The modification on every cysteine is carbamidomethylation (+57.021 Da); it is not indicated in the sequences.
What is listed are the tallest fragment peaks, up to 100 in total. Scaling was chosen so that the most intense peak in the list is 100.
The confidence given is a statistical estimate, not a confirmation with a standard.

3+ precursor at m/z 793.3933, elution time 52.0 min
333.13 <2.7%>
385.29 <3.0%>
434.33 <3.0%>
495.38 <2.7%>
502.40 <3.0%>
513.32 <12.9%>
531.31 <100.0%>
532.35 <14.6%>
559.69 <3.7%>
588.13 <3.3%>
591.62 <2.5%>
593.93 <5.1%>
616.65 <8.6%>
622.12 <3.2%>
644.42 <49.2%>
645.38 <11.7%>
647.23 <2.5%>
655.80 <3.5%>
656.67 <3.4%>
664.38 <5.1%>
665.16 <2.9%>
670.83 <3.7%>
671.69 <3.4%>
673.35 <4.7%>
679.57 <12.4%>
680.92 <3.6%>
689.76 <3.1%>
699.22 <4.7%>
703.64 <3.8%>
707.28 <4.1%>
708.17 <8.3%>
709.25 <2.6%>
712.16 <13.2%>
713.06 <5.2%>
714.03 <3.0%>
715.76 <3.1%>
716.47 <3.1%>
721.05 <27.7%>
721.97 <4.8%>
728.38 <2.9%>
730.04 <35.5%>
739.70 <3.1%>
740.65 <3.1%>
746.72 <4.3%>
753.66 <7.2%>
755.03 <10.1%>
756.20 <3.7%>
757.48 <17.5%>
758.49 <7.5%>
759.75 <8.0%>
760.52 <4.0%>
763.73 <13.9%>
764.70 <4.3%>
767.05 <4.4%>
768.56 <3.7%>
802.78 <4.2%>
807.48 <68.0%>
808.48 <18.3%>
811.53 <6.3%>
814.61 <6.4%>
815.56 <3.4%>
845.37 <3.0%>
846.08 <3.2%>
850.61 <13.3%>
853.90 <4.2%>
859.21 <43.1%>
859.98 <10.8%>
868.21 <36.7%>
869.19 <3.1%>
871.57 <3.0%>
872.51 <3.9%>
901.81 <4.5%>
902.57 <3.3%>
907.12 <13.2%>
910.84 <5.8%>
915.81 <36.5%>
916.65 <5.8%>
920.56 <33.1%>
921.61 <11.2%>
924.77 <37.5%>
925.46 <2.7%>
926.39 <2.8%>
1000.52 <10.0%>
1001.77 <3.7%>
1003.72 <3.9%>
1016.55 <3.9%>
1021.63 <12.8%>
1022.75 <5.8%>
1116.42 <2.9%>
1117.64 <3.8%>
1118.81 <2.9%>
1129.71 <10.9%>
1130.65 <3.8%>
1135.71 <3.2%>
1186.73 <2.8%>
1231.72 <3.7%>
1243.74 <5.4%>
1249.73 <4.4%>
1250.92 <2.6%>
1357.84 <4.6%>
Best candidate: IRNEMLGGEEGGNTIYIPTGEK
Chance of being right: 99%
Lower-ranked matches: none close
Calculated mass: 2377.1584 Da; Mass error: -0.1 ppm; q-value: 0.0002; Neutral mass: 2377.158 Da; Order not fixed by the main ion series: I1-E4, M5-L6, Y16-I17, T19-K22
Annotated peaks: 434.33 -> y4, 531.31 -> y5, 807.48 -> y7, 920.56 -> y8, 1021.63 -> y9, 1135.71 -> y10, 1249.73 -> y12, 811.53 -> y16^2, 513.32 -> b4, 757.48 -> b6, 814.61 -> b7, 871.57 -> b8, 1000.52 -> b9, 1129.71 -> b10, 1186.73 -> b11, 593.93 -> b11^2, 1243.74 -> b12, 679.57 -> b13^2, 730.04 -> b14^2, 924.77 -> b17^2, 1117.64 -> y10-18, 721.05 -> b14-18^2, 644.42 -> y6 or b5, 859.21 -> b16-18^2 or y17-18^2, 868.21 -> y17^2 or b16^2, 532.35 -> y5 isotope, 758.49 -> b6 isotope, 808.48 -> y7 isotope, 815.56 -> b7 isotope, 921.61 -> y8 isotope, 1022.75 -> y9 isotope, 1118.81 -> y10-18 isotope, 1130.65 -> b10 isotope, 1250.92 -> y12 isotope

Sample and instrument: Proteins were proteolysed with trypsin. Low-resolution MS/MS; allow 0.5 m/z on fragment masses.